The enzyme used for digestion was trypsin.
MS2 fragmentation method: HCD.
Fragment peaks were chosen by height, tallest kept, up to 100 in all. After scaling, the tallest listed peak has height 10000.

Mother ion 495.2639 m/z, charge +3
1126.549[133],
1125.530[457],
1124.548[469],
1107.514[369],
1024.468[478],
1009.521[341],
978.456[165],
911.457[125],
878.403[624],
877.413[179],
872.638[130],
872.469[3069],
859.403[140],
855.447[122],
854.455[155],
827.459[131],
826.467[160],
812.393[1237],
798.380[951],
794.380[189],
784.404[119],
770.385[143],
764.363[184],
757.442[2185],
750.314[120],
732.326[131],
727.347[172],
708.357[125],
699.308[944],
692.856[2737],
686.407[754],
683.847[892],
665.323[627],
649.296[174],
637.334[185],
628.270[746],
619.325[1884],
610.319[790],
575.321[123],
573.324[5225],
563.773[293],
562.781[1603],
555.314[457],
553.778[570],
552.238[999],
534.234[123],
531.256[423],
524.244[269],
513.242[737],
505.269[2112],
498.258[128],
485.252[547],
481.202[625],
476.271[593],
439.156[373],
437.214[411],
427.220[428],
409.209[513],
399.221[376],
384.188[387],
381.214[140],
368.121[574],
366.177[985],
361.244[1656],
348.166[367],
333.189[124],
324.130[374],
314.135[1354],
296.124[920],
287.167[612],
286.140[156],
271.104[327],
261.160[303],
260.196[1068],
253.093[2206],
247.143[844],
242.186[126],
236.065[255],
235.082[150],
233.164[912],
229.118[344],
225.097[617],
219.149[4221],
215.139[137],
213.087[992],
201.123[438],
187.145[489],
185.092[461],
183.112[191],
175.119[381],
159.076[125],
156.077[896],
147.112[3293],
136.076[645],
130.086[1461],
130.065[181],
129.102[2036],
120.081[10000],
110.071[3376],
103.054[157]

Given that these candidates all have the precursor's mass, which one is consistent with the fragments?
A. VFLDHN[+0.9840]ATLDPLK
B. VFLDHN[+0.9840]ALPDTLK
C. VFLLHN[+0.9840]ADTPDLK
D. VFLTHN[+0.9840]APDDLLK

B, which is VFLDHN[+0.9840]ALPDTLK.

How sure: 0.99
Peak identities:
- 110.071: imm(H)
- 120.081: imm(F)
- 129.102: y1-H2O
- 130.086: y1-NH3
- 147.112: y1
- 185.092: PD-CO internal
- 187.145: TL-CO internal
- 201.123: LD-CO internal
- 213.087: PD internal
- 215.139: TL internal
- 219.149: a2
- 225.097: DH-CO internal
- 229.118: LD internal
- 233.164: FL-CO internal
- 242.186: y2-H2O
- 247.143: b2
- 253.093: DH internal
- 260.196: y2
- 261.160: FL internal
- 287.167: y5++
- 296.124: PDT-H2O internal
- 314.135: PDT internal
- 324.130: HN[+0.9840]A internal
- 361.244: y3
- 366.177: LDH internal
- 368.121: DHN[+0.9840] internal
- 427.220: LPDT internal
- 437.214: HN[+0.9840]AL internal
- 439.156: DHN[+0.9840]A internal
- 476.271: y4
- 481.202: LDHN[+0.9840] internal
- 505.269: y9++
- 513.242: FLDH internal
- 553.778: y10-H2O++
- 555.314: y5-H2O
- 562.781: y10++
- 573.324: y5
- 610.319: y11-H2O++
- 619.325: y11++
- 683.847: y12-H2O++
- 686.407: y6
- 692.856: y12++
- 727.347: b6
- 757.442: y7
- 770.385: a7
- 798.380: b7
- 854.455: y8-H2O
- 855.447: y8-NH3
- 872.469: y8
- 911.457: b8
- 1009.521: y9
- 1124.548: y10